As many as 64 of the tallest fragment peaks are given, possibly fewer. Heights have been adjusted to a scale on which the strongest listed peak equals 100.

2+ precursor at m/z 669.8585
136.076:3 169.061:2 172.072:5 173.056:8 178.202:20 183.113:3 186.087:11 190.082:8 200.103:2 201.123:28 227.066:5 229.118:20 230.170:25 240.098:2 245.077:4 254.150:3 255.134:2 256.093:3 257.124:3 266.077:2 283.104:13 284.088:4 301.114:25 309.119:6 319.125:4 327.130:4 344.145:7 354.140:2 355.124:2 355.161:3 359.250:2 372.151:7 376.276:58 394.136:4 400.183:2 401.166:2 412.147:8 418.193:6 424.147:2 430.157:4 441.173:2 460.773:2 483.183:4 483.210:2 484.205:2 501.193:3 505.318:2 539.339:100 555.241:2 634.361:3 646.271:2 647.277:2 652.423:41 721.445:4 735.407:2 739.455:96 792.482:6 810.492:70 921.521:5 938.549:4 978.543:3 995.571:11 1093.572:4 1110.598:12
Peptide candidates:
* VEDGQASLYK[+229.1629], 0.99
Mods: a TMT 6/10/11-plex tag on K10; Elemental formula: C56[13C]4H96N13[15N]O20; Mass error: -0.4 ppm; Bond coverage: 8 of 9; Protein: Flavin-containing monooxygenase 1 (Fmo1, P50285); Location: 345-354; Neutral mass: 1337.702 Da; Residues whose order the peaks leave open: V1-E2
What each peak is:
136.076 3 imm Y
169.061 2 unknown
172.072 5 unknown
173.056 8 internal-DG
178.202 20 unknown
183.113 3 unknown
186.087 11 internal-GQ
190.082 8 unknown
200.103 2 internal-QA
201.123 28 a2
227.066 5 internal-ED-H2O
229.118 20 b2
230.170 25 whole tag
240.098 2 unknown
245.077 4 internal-ED
254.150 3 unknown
255.134 2 unknown
256.093 3 unknown
257.124 3 internal-GQA
266.077 2 unknown
283.104 13 unknown
284.088 4 unknown
301.114 25 internal-DGQ
309.119 6 unknown
319.125 4 unknown
327.130 4 unknown
344.145 7 b3
354.140 2 unknown
355.124 2 unknown
355.161 3 unknown
359.250 2 y1-NH3
372.151 7 internal-DGQA
376.276 58 y1
394.136 4 unknown
400.183 2 unknown
401.166 2 b4
412.147 8 unknown
418.193 6 unknown
424.147 2 unknown
430.157 4 internal-EDGQ
441.173 2 unknown
460.773 2 y6-H2O++
483.183 4 unknown
483.210 2 unknown
484.205 2 unknown
501.193 3 unknown
505.318 2 unknown
539.339 100 y2
555.241 2 unknown
634.361 3 unknown
646.271 2 unknown
647.277 2 unknown
652.423 41 y3
721.445 4 y4-H2O
735.407 2 unknown
739.455 96 y4
792.482 6 y5-H2O
810.492 70 y5
921.521 5 y6-NH3
938.549 4 y6
978.543 3 y7-NH3
995.571 11 y7
1093.572 4 y8-NH3
1110.598 12 y8

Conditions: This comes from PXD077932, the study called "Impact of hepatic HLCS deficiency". Species: Mus musculus. Sample details: run type: fraction series; material: liver; genotype: Hlcs floxed; time: 24 h fasted; tmt mix: eGFP-injected control and iCre-injected Hlcs liver knockout; fraction: 9. Proteins were subjected to digestion with trypsin. The measurements used Orbitrap Fusion Lumos as the mass spectrometer and HCD for fragmentation.